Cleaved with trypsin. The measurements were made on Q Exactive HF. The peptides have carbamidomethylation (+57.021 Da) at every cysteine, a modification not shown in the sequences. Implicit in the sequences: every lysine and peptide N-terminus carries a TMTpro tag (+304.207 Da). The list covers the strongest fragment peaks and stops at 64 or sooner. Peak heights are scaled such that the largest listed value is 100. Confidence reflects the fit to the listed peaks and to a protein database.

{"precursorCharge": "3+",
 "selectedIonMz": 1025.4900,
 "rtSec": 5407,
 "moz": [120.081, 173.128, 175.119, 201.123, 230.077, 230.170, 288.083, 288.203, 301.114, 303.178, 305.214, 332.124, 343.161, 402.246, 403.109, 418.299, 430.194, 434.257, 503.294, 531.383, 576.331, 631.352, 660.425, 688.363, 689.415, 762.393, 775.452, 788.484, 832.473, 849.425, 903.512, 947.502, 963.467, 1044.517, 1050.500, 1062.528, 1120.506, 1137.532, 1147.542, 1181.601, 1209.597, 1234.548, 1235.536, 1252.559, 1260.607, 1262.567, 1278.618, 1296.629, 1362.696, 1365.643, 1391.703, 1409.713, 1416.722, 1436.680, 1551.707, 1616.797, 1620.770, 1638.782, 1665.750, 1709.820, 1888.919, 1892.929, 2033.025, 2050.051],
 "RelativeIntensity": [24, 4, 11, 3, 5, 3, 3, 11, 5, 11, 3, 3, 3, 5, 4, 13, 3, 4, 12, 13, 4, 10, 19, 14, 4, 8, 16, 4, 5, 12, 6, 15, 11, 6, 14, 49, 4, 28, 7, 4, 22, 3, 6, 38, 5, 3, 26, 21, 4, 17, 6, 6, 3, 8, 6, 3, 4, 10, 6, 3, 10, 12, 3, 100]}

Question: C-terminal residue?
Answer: It is arginine (R).

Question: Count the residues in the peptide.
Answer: Residues: 25.

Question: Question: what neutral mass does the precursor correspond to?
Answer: Mass (neutral) 3073.448 Da, computed as (m/z − 1.00728) × 3.

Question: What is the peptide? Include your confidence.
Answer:
1. LLEDGDDFSLNDALDSSNSMQTVQR, probability 0.99

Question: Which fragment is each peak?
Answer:
1062.528 → b7
1252.559 → y11
1137.532 → y10
1278.618 → b9-H2O
120.081 → Imm-F
1209.597 → b8
1296.629 → b9
660.425 → b3
1365.643 → y12
775.452 → b4
947.502 → b6
1050.500 → y9
531.383 → b2
418.299 → b1
503.294 → y4
849.425 → y7
963.467 → y8
175.119 → y1
303.178 → y2
631.352 → y5
1638.782 → b12
1436.680 → y13
762.393 → y6
1665.750 → y15
1391.703 → b10-H2O
1044.517 → b7-H2O
1409.713 → b10
1235.536 → y11-NH3
1551.707 → y14
230.077 → internal ND
402.246 → y3
301.114 → internal NDA
832.473 → b5
1181.601 → a8
173.128 → internal SL-CO
403.109 → internal DGDD
1120.506 → y10-NH3
1620.770 → b12-H2O
430.194 → internal SLND
343.161 → internal LND
201.123 → internal SL
288.083 → internal DGD
1709.820 → b13
1234.548 → y11-H2O
305.214 → intact tag

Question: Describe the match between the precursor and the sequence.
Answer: The theoretical value, m/z 1025.4896, yields a relative error of +0.4 ppm.

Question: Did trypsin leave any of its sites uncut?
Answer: Missed cleavages: none.

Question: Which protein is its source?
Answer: Keratin, type I cytoskeletal 18 (Krt18, Q5BJY9), residues 376 to 400.